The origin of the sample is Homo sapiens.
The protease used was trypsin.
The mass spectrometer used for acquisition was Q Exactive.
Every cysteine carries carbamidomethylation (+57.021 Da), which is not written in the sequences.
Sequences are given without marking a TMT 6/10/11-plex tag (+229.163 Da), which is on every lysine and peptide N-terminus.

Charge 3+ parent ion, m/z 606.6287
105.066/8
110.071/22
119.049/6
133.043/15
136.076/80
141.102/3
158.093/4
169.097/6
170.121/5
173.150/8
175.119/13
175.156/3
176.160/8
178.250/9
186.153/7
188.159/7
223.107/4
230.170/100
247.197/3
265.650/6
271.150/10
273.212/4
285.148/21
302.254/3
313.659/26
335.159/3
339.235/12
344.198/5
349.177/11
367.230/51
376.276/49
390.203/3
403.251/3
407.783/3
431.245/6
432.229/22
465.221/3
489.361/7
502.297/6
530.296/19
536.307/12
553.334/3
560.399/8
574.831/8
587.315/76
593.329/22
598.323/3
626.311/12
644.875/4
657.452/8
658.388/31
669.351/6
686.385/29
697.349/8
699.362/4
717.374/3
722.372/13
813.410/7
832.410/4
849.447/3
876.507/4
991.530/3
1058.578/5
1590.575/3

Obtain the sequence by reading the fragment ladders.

The precursor ion (m/z 606.6287, charge 3+) has a neutral mass of 1816.864 Da.

y ladder, starting at 19.018 for water plus a proton, read from the C-terminus:
y1 376.276: +357.258 = K(+229.16)
y2 536.307: +160.031 = C(+57.02)
y3 593.329: +57.022 = G
y4 722.372: +129.043 = E
From the last y ion to the intact peptide (MH+): 1095.50 = residues left unassigned

b series | from N-terminus | start H+ (1.007):
b1 367.230: +366.223 = H with the terminal +229.16
b2 530.296: +163.066 = Y
b3 587.315: +57.019 = G
b4 686.385: +99.070 = V
b5 849.447: +163.062 = Y

From b 849.447, y 722.372 and the neutral mass: 247.06 = maybe C(+57.02) + S; order not shown

Sequence with mass gaps: HYGVY<gap 247.06>EGCK.

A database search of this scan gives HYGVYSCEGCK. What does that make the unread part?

247.06 Da is SC[+57.0215], whose residues add up to 247.063.
Its calculated mass is 1816.864 Da, and the precursor gives 1816.864.

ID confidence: 0.99
Peak assignments: y1+ at 376.28, y2+ at 536.31, y3+ at 593.33, y4+ at 722.37, b1+ at 367.23, b2+ at 530.30, b2++ at 265.65, b3+ at 587.32, b4+ at 686.39, b5+ at 849.45, a1+ at 339.24, a2+ at 502.30, a4+ at 658.39, immonium H at 110.07, immonium C(cam) at 133.04, immonium Y at 136.08, intact tag at 230.17